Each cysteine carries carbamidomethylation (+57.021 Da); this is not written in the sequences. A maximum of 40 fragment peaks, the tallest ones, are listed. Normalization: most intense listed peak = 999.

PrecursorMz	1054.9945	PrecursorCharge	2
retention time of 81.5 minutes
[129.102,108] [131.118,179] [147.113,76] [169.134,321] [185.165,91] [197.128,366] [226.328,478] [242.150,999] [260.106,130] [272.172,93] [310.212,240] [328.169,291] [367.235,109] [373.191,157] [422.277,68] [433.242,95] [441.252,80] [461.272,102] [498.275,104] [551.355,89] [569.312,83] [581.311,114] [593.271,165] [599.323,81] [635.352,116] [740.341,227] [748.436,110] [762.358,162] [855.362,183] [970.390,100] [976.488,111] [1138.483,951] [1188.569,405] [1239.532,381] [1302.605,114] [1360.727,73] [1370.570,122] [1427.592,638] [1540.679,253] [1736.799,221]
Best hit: LQMPVLGMTPADDFCQGTK
Confidence: 0.99
PTMs: only the fixed ones | Molecular formula: C90H145N23O29S3 | Error: +0.2 ppm | Share of listed intensity explained: 74% | Cleavages seen: 13 of 18 | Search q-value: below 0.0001
Peak identities:
y1-H2O	129.10
y1	147.11
int PV-CO	169.13
int PV	197.13
b2	242.15
int QM	260.11
int PVL	310.21
int MPV	328.17
int PVLG	367.24
b3	373.19
y4	433.24
int MPVL	441.25
int PVLGM	498.28
b5	569.31
y5	593.27
int PVLGMT	599.32
y6	740.34
y7	855.36
y8	970.39
y10	1138.48
y11	1239.53
y12	1370.57
y13	1427.59
y14	1540.68
y16	1736.80
Looks chimeric with: SMMQSLSQNPDLAAQMQNPDTLSAMSNPR (3+, m/z 1055.15): y2 272.17, y7 762.36, y9 976.49, y11 1188.57, y12 1302.61

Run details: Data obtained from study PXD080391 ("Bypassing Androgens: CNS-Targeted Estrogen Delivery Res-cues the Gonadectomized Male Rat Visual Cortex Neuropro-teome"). organism=Rattus norvegicus. Sample details: strain: Brown Norway; material: visual cortex. enzyme=trypsin. The measurements were made on Orbitrap Exploris 480.